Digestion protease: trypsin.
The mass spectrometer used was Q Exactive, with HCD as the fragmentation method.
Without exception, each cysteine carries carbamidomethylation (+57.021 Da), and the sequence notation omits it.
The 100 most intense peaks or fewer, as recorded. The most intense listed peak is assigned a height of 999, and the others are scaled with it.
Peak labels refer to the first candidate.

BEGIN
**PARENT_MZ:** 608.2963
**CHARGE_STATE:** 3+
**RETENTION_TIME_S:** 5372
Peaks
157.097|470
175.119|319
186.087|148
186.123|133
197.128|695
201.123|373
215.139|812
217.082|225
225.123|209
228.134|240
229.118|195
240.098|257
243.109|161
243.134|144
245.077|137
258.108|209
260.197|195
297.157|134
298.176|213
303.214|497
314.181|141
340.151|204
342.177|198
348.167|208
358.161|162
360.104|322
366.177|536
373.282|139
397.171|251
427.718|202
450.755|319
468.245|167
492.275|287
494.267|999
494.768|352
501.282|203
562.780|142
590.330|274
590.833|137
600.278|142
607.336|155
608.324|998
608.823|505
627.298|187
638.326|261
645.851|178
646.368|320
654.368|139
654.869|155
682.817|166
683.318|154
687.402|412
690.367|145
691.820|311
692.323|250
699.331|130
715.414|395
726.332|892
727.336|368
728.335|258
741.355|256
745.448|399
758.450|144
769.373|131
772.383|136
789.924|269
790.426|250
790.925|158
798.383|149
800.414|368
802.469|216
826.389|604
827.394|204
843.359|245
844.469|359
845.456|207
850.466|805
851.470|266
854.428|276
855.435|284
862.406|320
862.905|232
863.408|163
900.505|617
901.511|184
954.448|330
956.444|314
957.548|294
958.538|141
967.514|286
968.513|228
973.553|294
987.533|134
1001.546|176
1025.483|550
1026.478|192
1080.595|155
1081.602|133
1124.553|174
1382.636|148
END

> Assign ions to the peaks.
[(175.12, "y1"), (303.21, "y2"), (638.33, "y5"), (769.37, "y6"), (826.39, "y7"), (954.45, "y8"), (1025.48, "y9"), (1124.55, "y10"), (562.78, "y10^2+"), (627.30, "y11^2+"), (1382.64, "y12"), (691.82, "y12^2+"), (741.36, "y13^2+"), (862.41, "y16^2+"), (157.10, "b2"), (228.13, "b3"), (342.18, "b4"), (699.33, "b7"), (682.82, "y12-18^2+"), (314.18, "a4"), (243.11, "int GAN"), (340.15, "int VEE-18"), (358.16, "int VEE"), (683.32, "y12-18^2+ M+1"), (692.32, "y12^2+ M+1"), (827.39, "y7 M+1"), (862.91, "y16^2+ M+1"), (863.41, "y16^2+ M+2"), (1026.48, "y9 M+1")]

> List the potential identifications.
VGANVEEVAQGMGYDKR
Probability: 99%
Runners-up: none
Apparently also in the isolation window: DLHYAQDLIK (2+), giving b2 229.12, y2 260.20, b3 366.18, y3 373.28, b5 600.28, y6 687.40, b6 728.34, b7 843.36, y7 850.47, b8 956.44